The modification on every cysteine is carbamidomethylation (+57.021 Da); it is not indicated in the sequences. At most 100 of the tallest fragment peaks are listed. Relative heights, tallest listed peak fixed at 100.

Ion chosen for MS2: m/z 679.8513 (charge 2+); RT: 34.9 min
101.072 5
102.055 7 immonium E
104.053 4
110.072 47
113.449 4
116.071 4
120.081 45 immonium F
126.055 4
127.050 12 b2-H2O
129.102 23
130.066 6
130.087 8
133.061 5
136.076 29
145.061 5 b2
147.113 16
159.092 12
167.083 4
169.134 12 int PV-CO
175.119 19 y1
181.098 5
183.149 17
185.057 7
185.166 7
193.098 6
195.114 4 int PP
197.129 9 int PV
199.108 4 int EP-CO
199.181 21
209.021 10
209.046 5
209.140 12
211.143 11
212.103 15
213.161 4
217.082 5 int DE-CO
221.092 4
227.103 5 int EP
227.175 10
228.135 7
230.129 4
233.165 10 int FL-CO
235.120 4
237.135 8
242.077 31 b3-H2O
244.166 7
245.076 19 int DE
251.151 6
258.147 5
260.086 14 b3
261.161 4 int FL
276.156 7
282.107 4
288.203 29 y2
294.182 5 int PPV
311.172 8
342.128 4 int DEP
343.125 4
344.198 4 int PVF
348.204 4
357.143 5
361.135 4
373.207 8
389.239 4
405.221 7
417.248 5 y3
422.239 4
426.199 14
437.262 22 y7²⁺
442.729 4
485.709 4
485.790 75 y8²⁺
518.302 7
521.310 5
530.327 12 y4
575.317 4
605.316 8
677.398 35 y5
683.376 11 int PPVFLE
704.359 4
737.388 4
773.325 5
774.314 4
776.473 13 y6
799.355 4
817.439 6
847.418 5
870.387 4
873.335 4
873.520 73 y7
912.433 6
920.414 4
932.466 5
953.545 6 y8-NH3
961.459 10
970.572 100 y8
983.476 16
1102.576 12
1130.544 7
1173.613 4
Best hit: GSDEPPVFLEIR - 99%
Mods: none
Calculated monoisotopic mass: 1357.6878 Da
Precursor error: +0.2 ppm
Bonds covered: 10 of 11
Residues whose order the peaks leave open: G1-S2
Likely co-fragmented peptide: ILPLPNVDTINNQSELEK, 3+, precursor 679.70. Ions: y1 147.113, b2 227.175, y2 276.156, y3 389.239, y5 605.316, y7 847.418, y8 961.459

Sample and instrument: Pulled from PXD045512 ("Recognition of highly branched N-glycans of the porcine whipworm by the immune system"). The biological source of the sample is Trichuris suis. The study characterises N-glycans of the porcine whipworm Trichuris suis and tests their recognition by lectins, C-reactive protein and infected pig sera using a natural glycan microarray. The deposited LC-MS/MS run is a proteomic identification of a selected SDS-PAGE gel band from worm material. Protein cleavage by trypsin. For these measurements the instrument was Q Exactive.